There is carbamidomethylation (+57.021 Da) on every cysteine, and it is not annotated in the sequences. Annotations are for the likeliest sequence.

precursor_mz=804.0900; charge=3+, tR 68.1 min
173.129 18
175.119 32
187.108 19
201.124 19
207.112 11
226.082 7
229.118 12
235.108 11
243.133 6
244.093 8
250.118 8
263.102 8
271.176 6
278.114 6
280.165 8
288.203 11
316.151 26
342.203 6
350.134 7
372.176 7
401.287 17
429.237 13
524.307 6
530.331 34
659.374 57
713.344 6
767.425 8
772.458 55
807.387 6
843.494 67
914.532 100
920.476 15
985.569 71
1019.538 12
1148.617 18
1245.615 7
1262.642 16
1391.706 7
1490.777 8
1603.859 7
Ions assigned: 175.119 y1 +R; 288.203 y2 +L; 401.287 y3 +I; 530.331 y4 +E; 659.374 y5 +E; 772.458 y6 +L; 843.494 y7 +A; 914.532 y8 +A; 985.569 y9 +A; 1148.617 y10 +Y; 1391.706 y12 +EN; 1490.777 y13 +V; 1603.859 y14 +L; 187.108 b2 +VS; 807.387 b7; 920.476 b8 +L; 1019.538 b9 +V; 1262.642 b11 +EN; 713.344 b12++ +Y; 271.176 y2-NH3; 1245.615 b11-NH3; 201.124 int VE-CO; 207.112 int SF-CO; 226.082 int EN-H2O; 229.118 int VE; 235.108 int SF; 243.133 int LE; 244.093 int EN; 250.118 int NY-CO; 263.102 int FD; 278.114 int NY; 342.203 int LVE; 350.134 int SFD; 372.176 int LEE
Likeliest peptide: VSFDETKLVENYAAALEEILR (prob. 99%)
Error: +2.2 ppm
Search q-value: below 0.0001
Taxon: Streptomyces peucetius
Residues the ladder does not order: V1-S2, F3-K7, E10-N11

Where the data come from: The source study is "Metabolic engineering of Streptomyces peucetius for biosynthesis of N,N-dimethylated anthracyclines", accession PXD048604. Species: Streptomyces peucetius subsp. caesius. Digestion: trypsin. Which instrument and fragmentation? Q Exactive HF and HCD.